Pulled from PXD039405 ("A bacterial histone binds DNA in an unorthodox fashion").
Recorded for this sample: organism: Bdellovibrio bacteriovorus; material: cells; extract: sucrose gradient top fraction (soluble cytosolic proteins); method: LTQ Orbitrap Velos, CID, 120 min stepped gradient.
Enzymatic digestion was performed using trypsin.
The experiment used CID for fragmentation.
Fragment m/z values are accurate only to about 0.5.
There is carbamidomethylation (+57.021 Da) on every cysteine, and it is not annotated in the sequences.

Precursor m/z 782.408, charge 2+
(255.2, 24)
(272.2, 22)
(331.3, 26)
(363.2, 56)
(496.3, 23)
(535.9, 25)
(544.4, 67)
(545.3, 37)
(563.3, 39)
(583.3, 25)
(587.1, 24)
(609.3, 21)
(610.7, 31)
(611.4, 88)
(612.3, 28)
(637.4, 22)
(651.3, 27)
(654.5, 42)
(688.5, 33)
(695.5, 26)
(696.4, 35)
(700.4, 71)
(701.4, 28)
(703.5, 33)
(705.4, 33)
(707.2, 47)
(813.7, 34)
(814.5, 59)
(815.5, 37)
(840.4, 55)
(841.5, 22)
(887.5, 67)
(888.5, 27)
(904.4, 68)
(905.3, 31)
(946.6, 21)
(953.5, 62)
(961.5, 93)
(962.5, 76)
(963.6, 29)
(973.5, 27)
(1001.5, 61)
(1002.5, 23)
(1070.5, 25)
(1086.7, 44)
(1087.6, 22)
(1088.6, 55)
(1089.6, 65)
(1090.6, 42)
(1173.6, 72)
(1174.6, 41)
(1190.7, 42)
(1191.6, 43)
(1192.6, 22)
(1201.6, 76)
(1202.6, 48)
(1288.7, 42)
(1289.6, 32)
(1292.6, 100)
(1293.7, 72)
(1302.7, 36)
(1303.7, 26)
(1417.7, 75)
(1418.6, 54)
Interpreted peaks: 363.2 = y(3) | 563.3 = y(5) | 840.4 = y(7) | 953.5 = y(8) | 1292.6 = y(11) | 272.2 = b(2) | 611.4 = b(5) | 887.5 = b(7) | 1001.5 = b(8) | 1088.6 = b(9) | 1201.6 = b(10) | 1288.7 = b(11) | 1417.7 = b(12) | 255.2 = b(2)-17 | 1070.5 = b(9)-18 | 535.9 = b(9)-18^2+ | 583.3 = a(5) | 973.5 = a(8) | 612.3 = b(5) M+1 | 841.5 = y(7) M+1 | 888.5 = b(7) M+1 | 1002.5 = b(8) M+1 | 1202.6 = b(10) M+1 | 1289.6 = b(11) M+1 | 1293.7 = y(11) M+1 | 1418.6 = b(12) M+1
Proposed peptide: DRPLEIYNSLSEK
Reliability: 99%
Theoretical neutral mass: 1562.7940 Da
Intensity explained: 45%
Bond coverage: 9 of 12
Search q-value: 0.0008
Protein: Putative soluble lytic transglycosylase (mltE, Q6MNV6)